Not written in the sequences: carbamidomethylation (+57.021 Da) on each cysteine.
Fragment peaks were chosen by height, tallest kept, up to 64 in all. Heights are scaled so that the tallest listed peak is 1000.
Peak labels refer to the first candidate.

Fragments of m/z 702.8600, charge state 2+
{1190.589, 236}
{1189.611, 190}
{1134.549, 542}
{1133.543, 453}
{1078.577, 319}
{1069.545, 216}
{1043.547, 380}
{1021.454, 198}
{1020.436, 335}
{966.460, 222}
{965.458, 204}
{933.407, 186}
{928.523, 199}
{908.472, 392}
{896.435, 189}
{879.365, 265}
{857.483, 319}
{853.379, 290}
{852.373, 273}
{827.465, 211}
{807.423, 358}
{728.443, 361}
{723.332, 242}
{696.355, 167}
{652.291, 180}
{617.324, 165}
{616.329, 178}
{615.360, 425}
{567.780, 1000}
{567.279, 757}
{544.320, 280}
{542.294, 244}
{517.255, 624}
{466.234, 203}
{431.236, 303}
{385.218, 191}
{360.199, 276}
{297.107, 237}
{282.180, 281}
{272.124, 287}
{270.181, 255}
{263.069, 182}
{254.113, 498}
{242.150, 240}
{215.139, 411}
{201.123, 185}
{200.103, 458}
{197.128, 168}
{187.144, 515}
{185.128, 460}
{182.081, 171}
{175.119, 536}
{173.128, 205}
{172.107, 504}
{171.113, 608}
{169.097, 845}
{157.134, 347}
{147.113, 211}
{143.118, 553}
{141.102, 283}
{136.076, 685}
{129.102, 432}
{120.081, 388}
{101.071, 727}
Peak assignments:
175.119 → y1
360.199 → y3
431.236 → y4
544.320 → y5
615.360 → y6
728.443 → y7
857.483 → y8
928.523 → y9
1043.547 → y10
1190.589 → y11
215.139 → b2
197.128 → b2-H2O
187.144 → a2
101.071 → immonium Q
Leading candidate: TLM(+15.99)DAELALAGQR
Probability correct: 99%
Calculated mass: 1403.7079 Da
Intensity explained: 23%
Backbone bonds with an ion: 10 of 12
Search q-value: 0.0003
Measured neutral mass: 1403.705 Da

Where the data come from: Sample details: organism: Synechococcus; treatment: uninfected. The proteins were cleaved with trypsin. MS2 spectra: HCD, acquired on Q Exactive.